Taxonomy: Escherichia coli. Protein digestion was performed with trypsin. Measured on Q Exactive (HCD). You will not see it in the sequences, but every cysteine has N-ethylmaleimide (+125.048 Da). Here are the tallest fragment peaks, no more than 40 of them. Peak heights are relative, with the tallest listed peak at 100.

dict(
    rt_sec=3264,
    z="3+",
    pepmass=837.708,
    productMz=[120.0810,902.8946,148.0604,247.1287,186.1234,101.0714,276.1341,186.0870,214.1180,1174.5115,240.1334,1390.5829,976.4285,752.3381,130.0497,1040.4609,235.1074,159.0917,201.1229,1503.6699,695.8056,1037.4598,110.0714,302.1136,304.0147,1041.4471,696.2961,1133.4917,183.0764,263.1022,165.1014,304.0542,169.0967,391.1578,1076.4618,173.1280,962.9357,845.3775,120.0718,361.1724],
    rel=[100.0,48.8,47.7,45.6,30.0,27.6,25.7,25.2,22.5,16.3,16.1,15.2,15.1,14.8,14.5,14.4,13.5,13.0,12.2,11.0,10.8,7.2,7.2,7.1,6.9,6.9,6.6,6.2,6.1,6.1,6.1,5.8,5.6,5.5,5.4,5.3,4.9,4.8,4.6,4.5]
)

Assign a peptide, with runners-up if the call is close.
ISGEEDRYSHTDLWDFQANVE (very high)

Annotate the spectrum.
148.0604 -> y1 | 247.1287 -> y2 | 361.1724 -> y3 | 201.1229 -> b2 | 1037.4598 -> b9 | 1174.5115 -> b10 | 1390.5829 -> b12 | 695.8056 -> b12^2 | 1503.6699 -> b13 | 752.3381 -> b13^2 | 845.3775 -> b14^2 | 902.8946 -> b15^2 | 976.4285 -> b16^2 | 1040.4609 -> b17^2 | 130.0497 -> y1-18 | 240.1334 -> b3-18 | 173.1280 -> a2 | 186.0870 -> internal AN | 186.1234 -> internal NV-28 | 214.1180 -> internal NV | 235.1074 -> internal DF-28 | 263.1022 -> internal DF | 276.1341 -> internal FQ | 302.1136 -> internal WD | 391.1578 -> internal DFQ | 101.0714 -> immonium Q | 110.0714 -> immonium H | 120.0810 -> immonium F | 159.0917 -> immonium W

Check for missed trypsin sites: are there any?
n = 1; after R7.

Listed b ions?
b2, b9, b10, b12, b13, b14, b15, b16 and b17.

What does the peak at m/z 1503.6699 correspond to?
m/z 1503.6699 is due to b13, that is, the first 13 residues (ISGEEDRYSHTDL), charge 1+.

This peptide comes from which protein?
Iron uptake system component EfeO (efeO, Q8XAS6), residues 276 to 296.